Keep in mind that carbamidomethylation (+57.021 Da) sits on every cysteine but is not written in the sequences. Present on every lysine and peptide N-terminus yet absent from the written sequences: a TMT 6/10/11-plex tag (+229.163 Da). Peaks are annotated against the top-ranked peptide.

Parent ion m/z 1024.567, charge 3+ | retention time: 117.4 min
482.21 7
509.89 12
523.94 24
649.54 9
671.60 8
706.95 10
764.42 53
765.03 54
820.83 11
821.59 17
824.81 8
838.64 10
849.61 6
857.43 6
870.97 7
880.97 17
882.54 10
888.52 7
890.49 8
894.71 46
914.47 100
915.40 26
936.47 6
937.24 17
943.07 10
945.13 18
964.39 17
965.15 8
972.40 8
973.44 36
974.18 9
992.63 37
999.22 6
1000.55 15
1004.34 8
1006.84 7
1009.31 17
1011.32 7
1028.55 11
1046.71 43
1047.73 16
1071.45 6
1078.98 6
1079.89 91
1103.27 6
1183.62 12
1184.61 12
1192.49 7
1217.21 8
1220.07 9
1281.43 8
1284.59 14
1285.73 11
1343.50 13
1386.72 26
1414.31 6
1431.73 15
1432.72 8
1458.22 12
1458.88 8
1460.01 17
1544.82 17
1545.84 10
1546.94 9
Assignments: 914.47 -> y8, 1183.62 -> y11 +GVL, 1284.59 -> y12 +T, 1431.73 -> y13 +F, 1544.82 -> y14 +L, 1192.49 -> y20++, 1386.72 -> y24++, 1046.71 -> b6, 523.94 -> b6++, 671.60 -> b9++ +PPT, 706.95 -> b10++ +A, 764.42 -> b11++ +D, 894.71 -> b13++ +LF, 945.13 -> b14++ +T, 973.44 -> b15++ +G, 1079.89 -> b17++ +VL, 1028.55 -> b6-H2O, 915.40 -> y8 M+1, 1047.73 -> b6 M+1, 1285.73 -> y12 M+1, 1432.72 -> y13 M+1, 1545.84 -> y14 M+1
Best hit: ASTSLKPPTADLFTGVLPNGYNPPR
ID confidence: 99%
Formula: C134[13C]8H225N33[15N]2O40; Monoisotopic mass: 3070.6857 Da; Bond coverage: 11 of 24; Organism: Homo sapiens; Residues the ladder does not order: S2-L5, P7-T9, V16-L17, P18-R25

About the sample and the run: Sample source (organism): Homo sapiens. Conditions of this sample: fraction: 2. Enzyme: trypsin. Precursors were fragmented using CID; instrument: Orbitrap Fusion Lumos. Fragment masses are of low resolution, good to about 0.5 m/z.